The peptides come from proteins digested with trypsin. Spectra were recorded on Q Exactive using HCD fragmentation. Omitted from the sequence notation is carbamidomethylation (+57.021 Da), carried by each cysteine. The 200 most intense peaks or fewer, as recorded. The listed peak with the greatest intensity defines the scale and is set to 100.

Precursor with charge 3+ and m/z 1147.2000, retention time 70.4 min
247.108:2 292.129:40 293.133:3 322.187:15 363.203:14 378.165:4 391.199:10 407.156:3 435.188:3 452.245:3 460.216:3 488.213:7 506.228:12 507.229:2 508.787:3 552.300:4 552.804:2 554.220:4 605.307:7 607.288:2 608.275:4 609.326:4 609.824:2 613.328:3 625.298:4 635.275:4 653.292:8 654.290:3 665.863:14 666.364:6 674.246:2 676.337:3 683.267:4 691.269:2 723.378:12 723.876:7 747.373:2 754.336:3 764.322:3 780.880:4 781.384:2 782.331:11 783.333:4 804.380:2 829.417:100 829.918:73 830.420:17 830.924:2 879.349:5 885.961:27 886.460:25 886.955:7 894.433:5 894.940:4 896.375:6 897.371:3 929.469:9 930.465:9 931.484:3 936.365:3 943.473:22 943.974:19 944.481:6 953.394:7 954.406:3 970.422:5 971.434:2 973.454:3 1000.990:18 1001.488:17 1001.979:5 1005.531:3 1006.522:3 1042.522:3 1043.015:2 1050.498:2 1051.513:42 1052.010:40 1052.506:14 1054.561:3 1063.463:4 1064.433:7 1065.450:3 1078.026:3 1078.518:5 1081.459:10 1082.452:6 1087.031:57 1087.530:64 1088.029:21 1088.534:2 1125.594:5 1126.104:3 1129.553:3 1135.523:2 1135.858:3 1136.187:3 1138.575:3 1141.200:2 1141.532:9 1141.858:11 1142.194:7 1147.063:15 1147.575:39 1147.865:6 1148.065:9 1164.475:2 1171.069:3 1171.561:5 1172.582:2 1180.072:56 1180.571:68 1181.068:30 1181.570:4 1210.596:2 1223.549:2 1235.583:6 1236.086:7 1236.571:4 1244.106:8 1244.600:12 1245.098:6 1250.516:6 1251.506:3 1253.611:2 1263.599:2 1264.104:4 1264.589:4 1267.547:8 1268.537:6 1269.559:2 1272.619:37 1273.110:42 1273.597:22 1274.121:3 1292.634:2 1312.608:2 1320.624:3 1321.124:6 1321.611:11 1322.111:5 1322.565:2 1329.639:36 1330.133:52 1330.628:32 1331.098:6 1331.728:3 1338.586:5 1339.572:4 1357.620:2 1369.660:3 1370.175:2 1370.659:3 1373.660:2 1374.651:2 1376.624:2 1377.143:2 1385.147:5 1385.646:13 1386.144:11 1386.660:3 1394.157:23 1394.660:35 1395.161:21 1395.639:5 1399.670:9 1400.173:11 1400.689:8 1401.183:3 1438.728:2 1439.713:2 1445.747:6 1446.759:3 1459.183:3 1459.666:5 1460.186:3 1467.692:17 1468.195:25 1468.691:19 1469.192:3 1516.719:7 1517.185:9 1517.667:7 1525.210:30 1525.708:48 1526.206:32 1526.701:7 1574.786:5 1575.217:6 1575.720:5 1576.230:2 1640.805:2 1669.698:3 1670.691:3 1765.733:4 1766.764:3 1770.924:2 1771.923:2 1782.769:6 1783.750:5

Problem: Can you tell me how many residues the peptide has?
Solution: 31 residues.

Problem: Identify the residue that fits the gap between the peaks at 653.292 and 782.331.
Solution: Observed difference: 129.039. Matching residue: glutamate (E). Residue mass: 129.043.

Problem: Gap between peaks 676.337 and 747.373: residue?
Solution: For a gap of 71.036, the match is alanine (A), with residue mass 71.037.

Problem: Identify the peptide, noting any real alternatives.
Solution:
  AGYVDFENGQWATDDIPDDLNSIRAAPGEFR (very high)

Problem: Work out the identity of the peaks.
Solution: b3+ (292.13), b3+ isotope (293.13), y2+ (322.19), a4+ (363.20), internal YVD (378.17), b4+ (391.20), internal GYVD (435.19), y8++ (452.25), b5-H2O+ (488.21), b5+ (506.23), b5+ isotope (507.23), y9++ (508.79), y10++ (552.30), y10++ isotope (552.80), y5+ (605.31), y11++ (609.33), y11++ isotope (609.82), a6+ (625.30), b6-H2O+ (635.28), b6+ (653.29), b6+ isotope (654.29), y12++ (665.86), y12++ isotope (666.36), y6+ (676.34), y13++ (723.38), y13++ isotope (723.88), y7+ (747.37), b7-H2O+ (764.32), y14++ (780.88), y14++ isotope (781.38), b7+ (782.33), b7+ isotope (783.33), y15++ (829.42), y15++ isotope (829.92), y15++ 2nd isotope (830.42), y15++ 3rd isotope (830.92), b8-NH3+ (879.35), y16++ (885.96), y16++ isotope (886.46), y16++ 2nd isotope (886.96), b8+ (896.38), b8+ isotope (897.37), b9-NH3+ (936.37), y17++ (943.47), y17++ isotope (943.97), y17++ 2nd isotope (944.48), b9+ (953.39), b9+ isotope (954.41), y18++ (1000.99), y18++ isotope (1001.49), y19-H2O++ (1042.52), y19-H2O++ isotope (1043.02), y19++ (1051.51), y19++ isotope (1052.01), y19++ 2nd isotope (1052.51), b10-H2O+ (1063.46), b10-NH3+ (1064.43), y20-H2O++ (1078.03), y20-NH3++ (1078.52), b10+ (1081.46), y20++ (1087.03), y20++ isotope (1087.53), y20++ 2nd isotope (1088.03), y20++ 3rd isotope (1088.53), prec-H2O+++ (1141.20), prec-NH3+++ (1141.53), prec-NH3+++ isotope (1141.86), prec-NH3+++ 2nd isotope (1142.19), y21-H2O++ (1171.07), y21-NH3++ (1171.56), y21++ (1180.07), y21++ isotope (1180.57), y21++ 2nd isotope (1181.07), y21++ 3rd isotope (1181.57), y22-NH3++ (1235.58), y22-NH3++ isotope (1236.09), y22++ (1244.11), y22++ isotope (1244.60), y22++ 2nd isotope (1245.10), b11-NH3+ (1250.52), y23-H2O++ (1263.60), y23-H2O++ isotope (1264.10), b11+ (1267.55), y23++ (1272.62), y23++ isotope (1273.11), y24-H2O++ (1320.62), y24-NH3++ (1321.12), y24++ (1329.64), y24++ isotope (1330.13), y24++ 2nd isotope (1330.63), b12+ (1338.59), y25-H2O++ (1385.15), y25-NH3++ (1385.65), y25-NH3++ isotope (1386.14), y25++ (1394.16), y25++ isotope (1394.66), y25++ 2nd isotope (1395.16), y13+ (1445.75), y13+ isotope (1446.76), y26-NH3++ (1459.18), y26++ (1467.69), y26++ isotope (1468.20), y26++ 2nd isotope (1468.69), y26++ 3rd isotope (1469.19), y27-NH3++ (1516.72), y27++ (1525.21), y27++ isotope (1525.71), y27++ 2nd isotope (1526.21), y27++ 3rd isotope (1526.70), y15-NH3+ (1640.81), b15+ (1669.70), b15+ isotope (1670.69), b16-NH3+ (1765.73), y16+ (1770.92), y16+ isotope (1771.92), b16+ (1782.77)

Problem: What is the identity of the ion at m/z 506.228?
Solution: Ion: b5+. m/z: 506.228. Corresponds to the first 5 residues (AGYVD), charge 1+.

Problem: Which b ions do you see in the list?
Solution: b3, b4, b5, b6, b7, b8, b9, b10, b11, b12, b15 and b16.

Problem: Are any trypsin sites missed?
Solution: 1 in total, after R24.

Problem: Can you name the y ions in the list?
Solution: y2, y5, y6, y7, y8, y9, y10, y11, y12, y13, y14, y15, y16, y17, y18, y19, y20, y21, y22, y23, y24, y25, y26 and y27.